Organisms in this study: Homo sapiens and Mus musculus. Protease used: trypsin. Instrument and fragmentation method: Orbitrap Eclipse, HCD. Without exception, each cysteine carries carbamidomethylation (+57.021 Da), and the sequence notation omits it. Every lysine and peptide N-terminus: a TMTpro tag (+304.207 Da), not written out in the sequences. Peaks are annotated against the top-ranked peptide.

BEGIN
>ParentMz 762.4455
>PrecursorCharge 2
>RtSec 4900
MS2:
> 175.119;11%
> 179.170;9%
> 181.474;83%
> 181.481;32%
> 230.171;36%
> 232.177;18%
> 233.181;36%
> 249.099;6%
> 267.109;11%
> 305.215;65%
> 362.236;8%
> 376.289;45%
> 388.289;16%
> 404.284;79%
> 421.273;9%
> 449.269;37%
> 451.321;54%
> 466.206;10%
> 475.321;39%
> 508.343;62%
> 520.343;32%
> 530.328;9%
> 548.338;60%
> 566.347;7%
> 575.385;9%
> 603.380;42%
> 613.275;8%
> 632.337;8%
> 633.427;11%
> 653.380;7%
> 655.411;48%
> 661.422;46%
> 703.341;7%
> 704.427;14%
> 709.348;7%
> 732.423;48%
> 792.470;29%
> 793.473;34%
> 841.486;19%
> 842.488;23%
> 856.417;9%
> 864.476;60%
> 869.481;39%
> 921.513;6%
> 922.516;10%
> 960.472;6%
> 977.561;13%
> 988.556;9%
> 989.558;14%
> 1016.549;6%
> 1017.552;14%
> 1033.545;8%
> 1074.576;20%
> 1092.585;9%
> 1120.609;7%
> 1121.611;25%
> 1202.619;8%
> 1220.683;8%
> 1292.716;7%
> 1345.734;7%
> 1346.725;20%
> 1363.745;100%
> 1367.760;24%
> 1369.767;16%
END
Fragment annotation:
404.284 b1
305.215 cleaved tag
508.343 y2
451.321 y1
732.423 b4
655.411 y3
376.289 a1
603.380 b3
475.321 b2
869.481 b5
792.470 y4
841.486 a5
704.427 a4
466.206 internal AQEH
988.556 a6
575.385 a3
1120.609 y7
1016.549 b6
921.513 y5
Peptide call: VAQEHFGK, confident
PTMs: only the fixed ones
Elemental formula: C57[13C]14H112N14[15N]4O18
Calculated mass: 1522.8753 Da
Precursor error: +0.7 ppm
Explained intensity: 40%
Backbone bonds with an ion: 7 of 7
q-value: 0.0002